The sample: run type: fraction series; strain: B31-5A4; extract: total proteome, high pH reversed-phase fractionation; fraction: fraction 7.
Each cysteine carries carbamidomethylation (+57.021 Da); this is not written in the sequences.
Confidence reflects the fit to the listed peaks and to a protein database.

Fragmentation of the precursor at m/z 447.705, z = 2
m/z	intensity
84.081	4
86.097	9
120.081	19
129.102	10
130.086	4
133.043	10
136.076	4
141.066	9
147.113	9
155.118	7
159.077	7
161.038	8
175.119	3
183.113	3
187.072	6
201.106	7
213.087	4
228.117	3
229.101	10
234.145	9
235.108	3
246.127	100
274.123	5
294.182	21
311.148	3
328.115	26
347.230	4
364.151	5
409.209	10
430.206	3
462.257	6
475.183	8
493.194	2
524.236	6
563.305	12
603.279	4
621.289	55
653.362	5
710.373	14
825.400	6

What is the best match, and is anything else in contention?
CIPDDFK, 99%

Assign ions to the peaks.
246.127 (a2), 621.289 (y5), 328.115 (PDD internal), 294.182 (y2), 120.081 (immonium F), 129.102 (y1-18), 409.209 (y3), 133.043 (a1), 147.113 (y1), 86.097 (immonium L/I), 475.183 (PDDF internal), 524.236 (y4), 274.123 (b2), 84.081 (immonium K-17), 603.279 (y5-18), 213.087 (PD internal), 130.086 (y1-17), 311.148 (y5^2+)

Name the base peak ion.
The peak at m/z 246.127 is assigned to a2, which represents the first 2 residues (CI), charge 1+, minus CO.